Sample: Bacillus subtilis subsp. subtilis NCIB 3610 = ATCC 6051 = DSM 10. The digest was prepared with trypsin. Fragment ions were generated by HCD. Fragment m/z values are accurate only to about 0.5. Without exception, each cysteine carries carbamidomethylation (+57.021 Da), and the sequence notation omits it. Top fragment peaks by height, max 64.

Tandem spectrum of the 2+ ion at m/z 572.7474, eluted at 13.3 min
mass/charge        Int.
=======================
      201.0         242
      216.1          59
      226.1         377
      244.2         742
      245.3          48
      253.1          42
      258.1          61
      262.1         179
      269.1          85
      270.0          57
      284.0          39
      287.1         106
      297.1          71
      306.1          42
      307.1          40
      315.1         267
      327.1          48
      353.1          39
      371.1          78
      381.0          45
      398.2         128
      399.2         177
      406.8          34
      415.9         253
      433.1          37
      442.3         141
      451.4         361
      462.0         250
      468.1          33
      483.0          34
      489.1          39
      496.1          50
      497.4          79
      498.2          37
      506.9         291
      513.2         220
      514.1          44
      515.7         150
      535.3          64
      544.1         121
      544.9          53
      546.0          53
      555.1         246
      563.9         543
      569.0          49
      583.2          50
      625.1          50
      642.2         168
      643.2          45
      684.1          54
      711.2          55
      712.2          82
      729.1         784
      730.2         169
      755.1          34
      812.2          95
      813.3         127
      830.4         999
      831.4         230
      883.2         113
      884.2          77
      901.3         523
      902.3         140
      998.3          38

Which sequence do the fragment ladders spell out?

The uncharged mass of the precursor at m/z 572.7474 (2+) is 1143.480 Da.

y ladder (C-terminus first), start = water + proton (19.018):
y2 262.1: +243.1 = a gap (could be D + K/Q, or E + N, or G + W, or R + S, in either order)
y3 399.2: +137.1 = H
y4 513.2: +114.0 = N
y5 642.2: +129.0 = E
y6 729.1: +86.9 = S
y7 830.4: +101.3 = T
y8 901.3: +70.9 = A
Mass difference, last y ion to MH+: 243.2 = a gap (could be D + K/Q, or E + N, or G + W, or R + S, in either order)

Here is the b series, read from the N-terminus and starting from a proton (1.007):
b? 244.2: +243.2 = a gap (could be D + K/Q, or E + N, or G + W, or R + S, in either order)
b? 315.1: +70.9 = A
b? 883.2: +568.1 = a gap (residues unknown)
b? 998.3: +115.1 = D
From the final b ion to the whole peptide (MH+ minus water): 128.2 = K/Q

These singly charged ions give only part of the sequence: {243.2}ATSENHD(K/Q).

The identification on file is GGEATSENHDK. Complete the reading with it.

GGE accounts for the 243.2 gap (calc. 243.086).
Calculated mass 1143.479 Da; observed 1143.480 Da.

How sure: very high
Assigned peaks: 262.1: y2, 399.2: y3, 513.2: y4, 642.2: y5, 729.1: y6, 830.4: y7, 415.9: y7 2+, 901.3: y8, 451.4: y8 2+, 515.7: y9 2+, 244.2: b3, 315.1: b4, 883.2: b9, 998.3: b10, 496.1: y4-NH3, 711.2: y6-H2O, 813.3: y7-NH3, 506.9: y9-H2O 2+, 226.1: b3-H2O, 297.1: b4-H2O, 398.2: b5-H2O, 216.1: a3, 287.1: a4, 442.3: b9 2+ or y8-H2O 2+, 563.9: p-H2O 2+, 514.1: y4 13C, 643.2: y5 13C, 730.2: y6 13C, 831.4: y7 13C, 884.2: b9 13C, 902.3: y8 13C